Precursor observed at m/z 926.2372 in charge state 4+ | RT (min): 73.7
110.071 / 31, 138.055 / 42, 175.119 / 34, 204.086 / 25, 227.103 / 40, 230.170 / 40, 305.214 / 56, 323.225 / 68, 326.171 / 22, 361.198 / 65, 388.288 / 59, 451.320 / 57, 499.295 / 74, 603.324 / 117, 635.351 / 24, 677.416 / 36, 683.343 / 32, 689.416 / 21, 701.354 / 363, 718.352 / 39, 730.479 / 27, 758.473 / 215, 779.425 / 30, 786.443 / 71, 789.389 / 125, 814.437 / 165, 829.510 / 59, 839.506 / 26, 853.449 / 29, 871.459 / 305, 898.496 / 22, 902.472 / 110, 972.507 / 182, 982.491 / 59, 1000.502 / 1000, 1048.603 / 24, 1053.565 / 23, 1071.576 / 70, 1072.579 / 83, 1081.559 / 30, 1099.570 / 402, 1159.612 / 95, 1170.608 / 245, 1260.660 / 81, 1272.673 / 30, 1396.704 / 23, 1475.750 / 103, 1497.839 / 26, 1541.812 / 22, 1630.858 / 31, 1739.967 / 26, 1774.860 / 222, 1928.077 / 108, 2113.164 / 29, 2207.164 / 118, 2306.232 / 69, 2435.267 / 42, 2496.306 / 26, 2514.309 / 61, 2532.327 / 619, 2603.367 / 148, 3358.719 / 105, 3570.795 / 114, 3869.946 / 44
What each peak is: y(1) +R = 175.119, y(2) +W = 361.198, y(4) +LE = 603.324, y(5) +D = 718.352, y(6) +A = 789.389, y(7) +I = 902.472, y(9) +VA = 1072.579, y(10) +S = 1159.612, y(11) +T = 1260.660, y(13) +SQ = 1475.750, y(16) +PSD = 1774.860, y(17) +K[TMTpro] = 2207.164, y(18) +V = 2306.232, y(19) +E = 2435.267, y(20) +P = 2532.327, y(21) +A = 2603.367, b(2) +[TMTpro]-GH = 499.295, b(4) +SD = 701.354, b(5) +L = 814.437, b(6) +G = 871.459, b(7) +E = 1000.502, b(8) +V = 1099.570, b(9) +A = 1170.608, b(11) +PE = 1396.704, b(13) +VK[TMTpro] = 1928.077, b(26)^3 = 1071.576, y(20)-H2O = 2514.309, b(4)-H2O = 683.343, b(6)-H2O = 853.449, b(7)-H2O = 982.491, b(8)-H2O = 1081.559, a(5) = 786.443, a(7) = 972.507, int. PE = 227.103, int. PEV = 326.171, int. PEVK[TMTpro] = 758.473, imm. H = 110.071, whole tag = 305.214
First choice: [TMTpro]-GHSDLGEVAPEVK[TMTpro]PSDSQTSVAIADLEWR (98%)
PTMs: a TMTpro tag on the N-terminus and a TMTpro tag on K13
Chemical formula: C149[13C]14H259N39[15N]4O54
Theoretical neutral mass: 3700.9194 Da
Precursor mass error: +0.1 ppm
Bonds covered: 22 of 28
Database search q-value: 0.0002
From protein: Up-regulator of cell proliferation (Urgcp, A0A8I6AE57)
Position in protein: 58-86
Neutral mass: 3700.920 Da
Order not fixed by the main ion series: G1-H2, S3-D4, P14-D16, S17-Q18, V21-A22

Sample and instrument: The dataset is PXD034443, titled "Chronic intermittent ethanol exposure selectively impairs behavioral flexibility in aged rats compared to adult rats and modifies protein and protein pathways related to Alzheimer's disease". Sample source (organism): Rattus norvegicus. The protease used was trypsin. The data come from Q Exactive HF.